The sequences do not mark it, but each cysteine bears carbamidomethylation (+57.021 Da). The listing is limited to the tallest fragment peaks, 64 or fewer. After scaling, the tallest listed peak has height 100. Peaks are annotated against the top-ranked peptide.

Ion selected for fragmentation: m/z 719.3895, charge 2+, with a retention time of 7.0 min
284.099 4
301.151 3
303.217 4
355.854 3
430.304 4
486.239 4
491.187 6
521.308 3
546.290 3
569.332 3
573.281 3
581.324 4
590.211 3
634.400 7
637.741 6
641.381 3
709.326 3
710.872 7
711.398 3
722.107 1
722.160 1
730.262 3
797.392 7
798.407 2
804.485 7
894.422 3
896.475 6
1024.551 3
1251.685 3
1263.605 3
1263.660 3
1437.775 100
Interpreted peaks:
  303.217 y2 +KR
  546.290 y4 +NE
  797.392 y6 +NH
  896.475 y7 +V
  1024.551 y8 +K
  569.332 y9^2 +I
  1251.685 y10 +N
  641.381 b5
  1263.660 b10
  284.099 b2-NH3
  710.872 p-NH3^2
  1437.775 p
Match: WNIKVNHNEKR [99%]
Error: +0.5 ppm; Share of listed intensity explained: 67%

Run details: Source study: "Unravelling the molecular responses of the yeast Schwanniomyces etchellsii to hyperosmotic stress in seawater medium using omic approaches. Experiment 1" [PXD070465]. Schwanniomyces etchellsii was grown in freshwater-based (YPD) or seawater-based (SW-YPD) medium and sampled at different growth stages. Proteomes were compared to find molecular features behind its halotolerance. Peptides were generated by digestion with trypsin. Instrument used: TripleTOF 6600+.